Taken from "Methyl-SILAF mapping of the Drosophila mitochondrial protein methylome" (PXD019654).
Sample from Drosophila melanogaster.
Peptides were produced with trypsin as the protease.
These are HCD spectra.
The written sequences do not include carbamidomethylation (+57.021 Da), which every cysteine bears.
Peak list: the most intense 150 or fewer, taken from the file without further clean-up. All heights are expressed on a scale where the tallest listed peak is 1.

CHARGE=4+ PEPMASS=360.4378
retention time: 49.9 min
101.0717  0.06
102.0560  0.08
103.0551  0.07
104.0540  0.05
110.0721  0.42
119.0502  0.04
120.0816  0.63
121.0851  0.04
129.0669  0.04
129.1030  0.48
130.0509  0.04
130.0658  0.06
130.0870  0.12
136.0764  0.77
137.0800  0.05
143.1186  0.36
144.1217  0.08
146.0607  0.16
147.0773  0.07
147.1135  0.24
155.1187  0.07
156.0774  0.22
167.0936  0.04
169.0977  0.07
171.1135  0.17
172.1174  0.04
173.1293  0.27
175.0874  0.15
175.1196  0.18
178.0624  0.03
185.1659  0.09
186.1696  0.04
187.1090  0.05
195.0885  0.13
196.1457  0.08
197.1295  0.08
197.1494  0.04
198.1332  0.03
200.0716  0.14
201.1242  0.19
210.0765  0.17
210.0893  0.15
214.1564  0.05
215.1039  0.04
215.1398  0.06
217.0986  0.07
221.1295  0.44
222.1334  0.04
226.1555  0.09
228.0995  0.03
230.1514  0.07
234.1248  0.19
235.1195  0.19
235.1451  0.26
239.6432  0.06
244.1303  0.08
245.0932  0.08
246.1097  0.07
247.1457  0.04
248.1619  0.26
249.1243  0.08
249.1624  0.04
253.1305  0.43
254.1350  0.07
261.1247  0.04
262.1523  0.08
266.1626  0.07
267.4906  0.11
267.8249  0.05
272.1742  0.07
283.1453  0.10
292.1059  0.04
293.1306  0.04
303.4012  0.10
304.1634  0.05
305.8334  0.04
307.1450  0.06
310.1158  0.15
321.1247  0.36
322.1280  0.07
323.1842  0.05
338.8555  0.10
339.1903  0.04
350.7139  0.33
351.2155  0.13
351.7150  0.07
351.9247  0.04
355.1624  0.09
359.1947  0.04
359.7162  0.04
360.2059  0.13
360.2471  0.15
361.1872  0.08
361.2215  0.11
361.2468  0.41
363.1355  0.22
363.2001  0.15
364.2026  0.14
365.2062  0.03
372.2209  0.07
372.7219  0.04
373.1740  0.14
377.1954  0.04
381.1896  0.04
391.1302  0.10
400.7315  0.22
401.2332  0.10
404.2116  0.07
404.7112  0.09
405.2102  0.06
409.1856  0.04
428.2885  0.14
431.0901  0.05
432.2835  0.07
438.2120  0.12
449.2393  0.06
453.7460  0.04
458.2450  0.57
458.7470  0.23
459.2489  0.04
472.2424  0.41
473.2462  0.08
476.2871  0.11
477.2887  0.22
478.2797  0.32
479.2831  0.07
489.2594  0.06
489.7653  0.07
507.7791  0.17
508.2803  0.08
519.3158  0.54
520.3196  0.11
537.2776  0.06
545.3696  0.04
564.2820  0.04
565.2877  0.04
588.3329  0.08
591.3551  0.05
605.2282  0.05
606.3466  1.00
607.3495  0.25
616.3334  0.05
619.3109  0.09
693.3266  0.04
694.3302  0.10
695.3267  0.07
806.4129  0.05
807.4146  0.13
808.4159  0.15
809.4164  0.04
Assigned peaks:
156.0774,y1
253.1305,y2
478.2797,y4
239.6432,y4++
372.2209,y6++
400.7315,y7++
267.4906,y7+++
458.2450,y8++
305.8334,y8+++
507.7791,y9++
338.8555,y9+++
235.1195,y2-H2O
449.2393,y8-H2O++
245.0932,b2-NH3
234.1248,a2
310.1158,DGH internal
323.1842,GHK internal
409.1856,VDGH internal
438.2120,DGHK internal
110.0721,imm H
120.0816,imm F
136.0764,imm Y
121.0851,imm F 13C
137.0800,imm Y 13C
254.1350,y2 13C
267.8249,y7+++ 13C
339.1903,y9+++ 13C
372.7219,y6++ 13C
401.2332,y7++ 13C
458.7470,y8++ 13C
459.2489,y8++ 13C2
479.2831,y4 13C
508.2803,y9++ 13C
Call: NFYVDGHKPKPH, 99%
Modifications: none
Chemical formula: C67H95N19O17
Monoisotopic mass: 1437.7153 Da
Precursor mass error: +4.7 ppm
Backbone bonds with an ion: 7 of 11
Precursor neutral mass: 1437.722 Da
Order not shown by the fragments: N1-Y3, H7-K8, P9-K10